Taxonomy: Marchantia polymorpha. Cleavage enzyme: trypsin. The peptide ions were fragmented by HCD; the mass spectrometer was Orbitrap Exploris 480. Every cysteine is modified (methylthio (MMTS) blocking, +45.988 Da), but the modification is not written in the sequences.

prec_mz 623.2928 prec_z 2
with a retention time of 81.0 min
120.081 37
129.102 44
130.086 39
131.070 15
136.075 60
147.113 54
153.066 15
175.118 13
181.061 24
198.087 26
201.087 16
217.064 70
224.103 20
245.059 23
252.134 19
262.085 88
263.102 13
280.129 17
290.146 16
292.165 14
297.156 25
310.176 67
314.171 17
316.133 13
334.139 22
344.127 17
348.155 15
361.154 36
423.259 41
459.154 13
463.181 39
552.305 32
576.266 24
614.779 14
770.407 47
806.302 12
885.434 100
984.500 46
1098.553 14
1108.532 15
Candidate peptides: {"M[Oxidation]NVDFAELYK": "99%"}
Mods: oxidation on M1 | Elemental formula: C56H84N12O18S | Theoretical neutral mass: 1244.5747 Da | Mass error: -3.0 ppm | Matched intensity: 79% | Cleavages seen: 8 of 9 | Observed mass: 1244.571 Da | Order not fixed by the main ion series: F5-A6
Ions assigned: y1 (147.11), y2 (310.18), y3 (423.26), y4 (552.31), y6 (770.41), y7 (885.43), y8 (984.50), y9 (1098.55), b2 (262.09), b3 (361.15), y1-H2O (129.10), y1-NH3 (130.09), y2-H2O (292.17), b2-CH4SO (198.09), b2-NH3 (245.06), b3-CH4SO (297.16), b3-NH3 (344.13), b4-NH3 (459.15), b7-NH3 (806.30), parent-NH3^2 (614.78), int(AE) (201.09), int(DF) (263.10), int(AEL) (314.17), int(DFA) (334.14), int(FAE) (348.16), int(DFAE) (463.18), imm(F) (120.08), imm(Y) (136.08)